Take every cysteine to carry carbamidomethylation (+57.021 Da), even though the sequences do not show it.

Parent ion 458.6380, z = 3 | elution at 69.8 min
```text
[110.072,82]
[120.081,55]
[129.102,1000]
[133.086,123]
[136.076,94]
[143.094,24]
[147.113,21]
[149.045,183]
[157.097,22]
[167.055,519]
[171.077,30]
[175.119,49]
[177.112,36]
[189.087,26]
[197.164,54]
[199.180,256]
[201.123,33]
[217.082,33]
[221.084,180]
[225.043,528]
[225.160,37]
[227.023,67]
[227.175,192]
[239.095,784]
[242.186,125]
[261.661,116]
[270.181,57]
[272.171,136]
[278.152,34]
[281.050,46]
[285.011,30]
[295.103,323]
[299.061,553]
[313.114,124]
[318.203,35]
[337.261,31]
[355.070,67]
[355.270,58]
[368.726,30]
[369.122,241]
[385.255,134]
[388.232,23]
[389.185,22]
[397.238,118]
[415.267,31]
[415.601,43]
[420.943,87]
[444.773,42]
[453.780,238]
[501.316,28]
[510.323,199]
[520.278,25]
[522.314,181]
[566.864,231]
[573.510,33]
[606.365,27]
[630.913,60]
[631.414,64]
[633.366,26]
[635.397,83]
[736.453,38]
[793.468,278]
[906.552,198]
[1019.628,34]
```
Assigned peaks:
- Imm-H, 110.072
- y1+, 175.119
- b2-NH3+, 225.160
- b2+, 242.186
- y4++, 261.661
- y2+, 272.171
- y5++, 318.203
- b3-H2O+, 337.261
- b3+, 355.270
- y6++, 368.726
- y3+, 385.255
- y7-H2O++, 388.232
- y7++, 397.238
- y11+++, 420.943
- y8-H2O++, 444.773
- y8++, 453.780
- y9-H2O++, 501.316
- y9++, 510.323
- y4+, 522.314
- y10++, 566.864
- y11++, 630.913
- y11++ M+1, 631.414
- y5+, 635.397
- y6+, 736.453
- y7+, 793.468
- y8+, 906.552
- y9+, 1019.628
Peptide call: LKLLLGTLHLPR
Posterior probability: 99%
Chemical formula: C65H116N18O14; Theoretical neutral mass: 1372.8918 Da; Explained intensity: 32%; Backbone bonds with an ion: 11 of 11; Protein: Negative elongation factor A (NELFA, Q9H3P2); Location: 54-65; Taxon: Homo sapiens; Precursor neutral mass: 1372.892 Da

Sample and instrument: Taxon: Homo sapiens. Conditions of this sample: strain: Jurkat; extract: K-GG peptide immunoprecipitation; method: SILAC triple labelling (light/medium/heavy), basic reversed-phase fractionation; fraction: basic reversed-phase fraction 8. The protease used was trypsin. The fragmentation method was HCD.